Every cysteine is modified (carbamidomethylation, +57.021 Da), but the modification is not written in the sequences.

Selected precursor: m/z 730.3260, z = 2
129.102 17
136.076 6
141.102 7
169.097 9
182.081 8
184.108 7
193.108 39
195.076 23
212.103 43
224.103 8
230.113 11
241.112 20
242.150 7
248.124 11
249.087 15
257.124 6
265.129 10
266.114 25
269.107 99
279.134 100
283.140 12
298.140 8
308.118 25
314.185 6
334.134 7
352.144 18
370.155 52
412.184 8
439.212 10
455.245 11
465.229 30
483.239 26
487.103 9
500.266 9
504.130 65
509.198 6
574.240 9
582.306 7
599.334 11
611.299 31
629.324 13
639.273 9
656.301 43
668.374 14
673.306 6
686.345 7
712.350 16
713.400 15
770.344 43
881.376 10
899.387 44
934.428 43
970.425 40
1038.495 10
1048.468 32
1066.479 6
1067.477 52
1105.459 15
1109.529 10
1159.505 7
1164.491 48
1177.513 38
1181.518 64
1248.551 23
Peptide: NPAENPRASEDPY
Posterior probability: 99%
Modifications: none
Mass error: -0.1 ppm
Source protein: U1 small nuclear ribonucleoprotein 70 kDa (rnp-7, Q09584)
Residues: 91-103
Taxon: Caenorhabditis elegans
Stretches of unproven order: P6-D11
Ion assignments: 136.076 [imm(Y)], 182.081 [y(1)], 184.108 [a(2)], 195.076 [b(2)-NH3], 212.103 [b(2)], 265.129 [b(3)-H2O], 266.114 [b(3)-NH3], 279.134 [y(2)], 283.140 [b(3)], 298.140 [internal PAE], 412.184 [b(4)], 509.198 [b(5)-NH3], 656.301 [internal PRASED], 673.306 [y(12)++], 934.428 [y(8)], 1048.468 [y(9)], 1159.505 [y(10)-H2O], 1164.491 [b(11)-NH3], 1177.513 [y(10)], 1181.518 [b(11)], 1248.551 [y(11)]

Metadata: Origin (species): Caenorhabditis elegans. Conditions of this sample: strain: syp-4::ha(ie29); gfp::cosa-1(meIs8); genotype: HA-tagged SYP-4, GFP-tagged COSA-1; material: meiotic nuclei from germline; time: young adult (48 hours after L1); medium: peptone-enriched nematode growth medium with E. coli OP50; treatment: bait: anti-HA antibody (SYP-4::HA); extract: anti-HA immunoprecipitation, in-gel digestion. The protease used was chymotrypsin.